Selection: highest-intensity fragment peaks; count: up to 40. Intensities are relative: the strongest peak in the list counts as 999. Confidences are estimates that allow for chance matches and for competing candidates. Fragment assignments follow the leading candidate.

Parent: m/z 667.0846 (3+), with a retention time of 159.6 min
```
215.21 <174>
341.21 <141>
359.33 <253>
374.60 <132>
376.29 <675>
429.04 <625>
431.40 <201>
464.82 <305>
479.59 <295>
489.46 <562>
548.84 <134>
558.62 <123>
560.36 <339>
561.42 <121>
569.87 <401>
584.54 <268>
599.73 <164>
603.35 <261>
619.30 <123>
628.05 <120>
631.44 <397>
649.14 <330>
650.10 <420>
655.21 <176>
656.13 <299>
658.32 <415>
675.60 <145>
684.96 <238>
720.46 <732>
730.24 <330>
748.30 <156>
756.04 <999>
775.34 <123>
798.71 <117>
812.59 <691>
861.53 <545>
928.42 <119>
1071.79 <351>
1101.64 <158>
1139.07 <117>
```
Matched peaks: y1+ +K[+229.1629] = 376.29 | y2+ +L = 489.46 | y3+ +A = 560.36 | y4+ +A = 631.44 | y7+ +PSL = 928.42 | y7++ = 464.82 | y9++ +PL = 569.87 | b5+ = 649.14 | b6+ +V = 748.30 | b7+ +L = 861.53 | b9+ +PL = 1071.79 | b12++ +PSL = 684.96 | b13++ +A = 720.46 | b14++ +A = 756.04 | b15++ +L = 812.59 | y1-NH3+ = 359.33 | b11-H2O++ = 619.30 | b3+ or b7++ = 431.40 | y3+ iso1 = 561.42
Assignment: [+229.1629]-SGGAFVLPLPSLAALK[+229.1629] (secure, 99%)
Mods: a TMT 6/10/11-plex tag on the N-terminus and a TMT 6/10/11-plex tag on K16; Precursor error: +1.8 ppm; Backbone bonds with an ion: 8 of 15

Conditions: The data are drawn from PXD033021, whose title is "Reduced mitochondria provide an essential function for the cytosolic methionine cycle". This sample is of Paratrimastix pyriformis origin. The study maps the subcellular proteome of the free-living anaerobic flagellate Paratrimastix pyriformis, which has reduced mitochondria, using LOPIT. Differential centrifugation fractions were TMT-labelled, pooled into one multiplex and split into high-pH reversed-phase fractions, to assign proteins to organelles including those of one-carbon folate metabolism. Sample conditions: material: cells; tmt channels: differential centrifugation subcellular fractions (LOPIT). Protein cleavage by trypsin. The instrument in this experiment was Orbitrap Fusion; ions were fragmented by CID. Fragments were measured at unit resolution, so match them within 0.5 m/z.